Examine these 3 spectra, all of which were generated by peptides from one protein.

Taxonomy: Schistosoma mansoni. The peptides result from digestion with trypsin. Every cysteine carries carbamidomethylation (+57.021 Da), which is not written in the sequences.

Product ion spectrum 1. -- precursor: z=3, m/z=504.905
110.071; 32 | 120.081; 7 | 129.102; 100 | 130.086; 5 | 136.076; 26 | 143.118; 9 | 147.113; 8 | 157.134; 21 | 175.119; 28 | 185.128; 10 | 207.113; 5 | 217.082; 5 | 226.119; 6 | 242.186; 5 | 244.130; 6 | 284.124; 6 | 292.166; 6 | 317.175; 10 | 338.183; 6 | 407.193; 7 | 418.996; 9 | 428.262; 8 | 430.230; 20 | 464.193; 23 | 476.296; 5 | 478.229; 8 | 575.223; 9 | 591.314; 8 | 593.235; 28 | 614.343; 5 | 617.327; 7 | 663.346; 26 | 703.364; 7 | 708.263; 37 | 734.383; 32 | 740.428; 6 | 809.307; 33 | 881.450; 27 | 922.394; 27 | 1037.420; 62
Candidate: LAYKDITDECER
Probability: 99%
Labelled peaks: 136.076 imm. Y | 157.134 a2 | 175.119 y1 | 185.128 b2 | 217.082 int. TD | 244.130 int. KD | 292.166 int. YK | 407.193 int. YKD | 464.193 y3 | 478.229 int. AYKD | 575.223 y4-H2O | 591.314 b5 | 593.235 y4 | 708.263 y5 | 809.307 y6 | 922.394 y7 | 1037.420 y8

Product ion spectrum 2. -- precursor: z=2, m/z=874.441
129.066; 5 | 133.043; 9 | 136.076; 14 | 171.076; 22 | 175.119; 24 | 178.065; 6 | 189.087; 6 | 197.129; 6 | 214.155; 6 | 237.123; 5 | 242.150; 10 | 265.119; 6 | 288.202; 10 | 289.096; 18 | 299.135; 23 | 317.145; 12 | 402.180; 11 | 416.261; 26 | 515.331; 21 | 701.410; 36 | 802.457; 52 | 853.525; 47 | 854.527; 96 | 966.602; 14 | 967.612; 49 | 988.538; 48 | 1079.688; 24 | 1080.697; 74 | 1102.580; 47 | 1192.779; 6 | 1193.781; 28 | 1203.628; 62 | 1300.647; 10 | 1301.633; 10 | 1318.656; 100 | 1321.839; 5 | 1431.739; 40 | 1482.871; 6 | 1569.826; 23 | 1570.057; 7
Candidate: STQLDTNWTWVQLR
Probability: 99%
Labelled peaks: 171.076 b2-H2O | 175.119 y1 | 189.087 b2 | 214.155 int. QL-CO | 242.150 int. QL | 288.202 y2 | 299.135 b3-H2O | 317.145 b3 | 402.180 int. TNW | 416.261 y3 | 515.331 y4 | 701.410 y5 | 802.457 y6 | 988.538 y7 | 1102.580 y8 | 1203.628 y9 | 1300.647 y10-H2O | 1301.633 y10-NH3 | 1318.656 y10 | 1431.739 y11

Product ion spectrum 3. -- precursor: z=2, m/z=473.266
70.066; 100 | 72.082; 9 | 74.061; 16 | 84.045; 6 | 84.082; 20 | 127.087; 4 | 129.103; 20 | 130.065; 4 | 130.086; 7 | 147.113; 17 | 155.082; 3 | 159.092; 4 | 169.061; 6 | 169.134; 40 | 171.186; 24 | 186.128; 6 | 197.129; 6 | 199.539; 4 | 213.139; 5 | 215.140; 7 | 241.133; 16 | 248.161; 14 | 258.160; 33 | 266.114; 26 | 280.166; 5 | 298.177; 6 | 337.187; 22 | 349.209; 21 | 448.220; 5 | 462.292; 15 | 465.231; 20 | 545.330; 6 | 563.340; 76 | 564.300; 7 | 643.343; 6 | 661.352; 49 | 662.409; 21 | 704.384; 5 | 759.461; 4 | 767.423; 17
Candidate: EGPVTLTTK
Probability: 99%
Labelled peaks: 70.066 imm. P | 72.082 imm. V | 74.061 imm. T | 84.045 imm. E-H2O | 84.082 imm. K-NH3 | 127.087 int. GP-CO | 129.103 y1-H2O | 130.086 y1-NH3 | 147.113 y1 | 155.082 int. GP | 169.061 b2-H2O | 169.134 int. PV-CO | 197.129 int. PV | 215.140 int. TL | 248.161 y2 | 266.114 b3-H2O | 280.166 int. PVT-H2O | 298.177 int. PVT | 349.209 y3 | 462.292 y4 | 545.330 y5-H2O | 563.340 y5 | 662.409 y6 | 759.461 y7

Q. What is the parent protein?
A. Putative arf gtpase-activating protein (A0A3Q0KTV1).

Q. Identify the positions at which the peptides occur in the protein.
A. STQLDTNWTWVQLR (66-79), EGPVTLTTK (166-174), LAYKDITDECER (272-283).

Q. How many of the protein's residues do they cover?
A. Residue count: 35 covered of 532 total (7%).